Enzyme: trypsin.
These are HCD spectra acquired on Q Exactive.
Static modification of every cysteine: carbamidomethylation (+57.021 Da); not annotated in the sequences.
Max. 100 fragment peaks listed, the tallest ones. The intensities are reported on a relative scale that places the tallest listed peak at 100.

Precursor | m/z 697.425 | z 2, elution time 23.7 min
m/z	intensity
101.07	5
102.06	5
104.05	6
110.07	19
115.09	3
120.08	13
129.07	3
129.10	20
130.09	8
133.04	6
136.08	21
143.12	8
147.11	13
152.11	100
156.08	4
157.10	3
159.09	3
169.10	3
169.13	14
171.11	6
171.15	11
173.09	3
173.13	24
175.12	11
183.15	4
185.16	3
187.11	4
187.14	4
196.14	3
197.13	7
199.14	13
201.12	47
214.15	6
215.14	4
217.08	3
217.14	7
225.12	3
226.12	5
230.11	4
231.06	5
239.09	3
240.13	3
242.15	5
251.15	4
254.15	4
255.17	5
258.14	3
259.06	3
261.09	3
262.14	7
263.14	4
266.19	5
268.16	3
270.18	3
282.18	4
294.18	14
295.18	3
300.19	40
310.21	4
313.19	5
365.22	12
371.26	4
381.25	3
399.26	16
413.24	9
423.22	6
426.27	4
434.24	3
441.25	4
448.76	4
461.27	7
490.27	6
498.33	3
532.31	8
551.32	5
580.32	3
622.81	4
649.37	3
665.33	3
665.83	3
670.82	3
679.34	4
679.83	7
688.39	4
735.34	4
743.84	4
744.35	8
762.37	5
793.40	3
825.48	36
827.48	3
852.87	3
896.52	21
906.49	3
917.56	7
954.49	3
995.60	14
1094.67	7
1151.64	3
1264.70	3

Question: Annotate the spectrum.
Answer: {"147.11": "y1", "461.27": "y4", "532.31": "y5", "825.48": "y7", "413.24": "y7(2+)", "896.52": "y8", "448.76": "y8(2+)", "995.60": "y9", "1094.67": "y10", "201.12": "b2", "300.19": "b3", "399.26": "b4", "498.33": "b5", "129.10": "y1-18", "130.09": "y1-17", "258.14": "y2-17", "282.18": "b3-18", "381.25": "b4-18", "173.13": "a2", "371.26": "a4", "268.16": "int. VAP", "270.18": "int. VVA", "365.22": "int. APK[Crotonyl]", "551.32": "int. PK[Crotonyl]ASV", "101.07": "immonium Q"}

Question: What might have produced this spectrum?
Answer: SLVVVAPK[Crotonyl]ASVQK
ID confidence: strong, 90%

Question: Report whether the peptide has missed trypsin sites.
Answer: None were missed.

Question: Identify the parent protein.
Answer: Molybdate-binding protein ModA (modA, P37329), residues 108 to 120.

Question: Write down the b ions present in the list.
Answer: b2, b3, b4 and b5.